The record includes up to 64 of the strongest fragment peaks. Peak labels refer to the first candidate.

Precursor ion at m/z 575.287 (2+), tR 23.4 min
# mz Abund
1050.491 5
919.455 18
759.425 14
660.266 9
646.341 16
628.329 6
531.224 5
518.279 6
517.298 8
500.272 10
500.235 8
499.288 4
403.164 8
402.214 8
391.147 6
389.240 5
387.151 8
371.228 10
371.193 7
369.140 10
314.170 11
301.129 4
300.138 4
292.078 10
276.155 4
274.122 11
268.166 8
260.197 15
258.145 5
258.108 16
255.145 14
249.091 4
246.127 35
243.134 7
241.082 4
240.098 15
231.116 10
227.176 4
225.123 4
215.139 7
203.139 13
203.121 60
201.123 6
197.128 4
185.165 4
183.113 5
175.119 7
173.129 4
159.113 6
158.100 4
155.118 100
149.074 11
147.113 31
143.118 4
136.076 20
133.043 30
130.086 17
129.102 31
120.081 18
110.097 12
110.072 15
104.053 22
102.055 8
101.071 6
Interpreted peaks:
101.071,Q immonium
102.055,E immonium
104.053,M immonium
129.102,y_1-H2O
130.086,y_1-NH3
133.043,C(cam) immonium
147.113,y_1
203.121,a_2
231.116,b_2
260.197,y_2
369.140,int(EQE-H2O)
371.193,int(IEQ)
371.228,y_3-H2O
387.151,int(EQE)
389.240,y_3
391.147,b_3
403.164,int(C[Carbamidomethyl]IE)
499.288,y_4-H2O
500.235,int(IEQE)
500.272,y_4-NH3
517.298,y_4
531.224,int(C[Carbamidomethyl]IEQ)
628.329,y_5-H2O
646.341,y_5
759.425,y_6
919.455,y_7
1050.491,y_8
Match: VMC[Carbamidomethyl]IEQEIK [almost certain, 99%]
Modifications: carbamidomethylation on C3 | Neutral mass: 1148.559 Da

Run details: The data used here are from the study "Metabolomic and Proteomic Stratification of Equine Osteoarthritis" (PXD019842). Source organism: Equus caballus. The sample: material: synovial fluid; extract: ProteoMiner depleted. Digested with trypsin. Instrument | Q Exactive.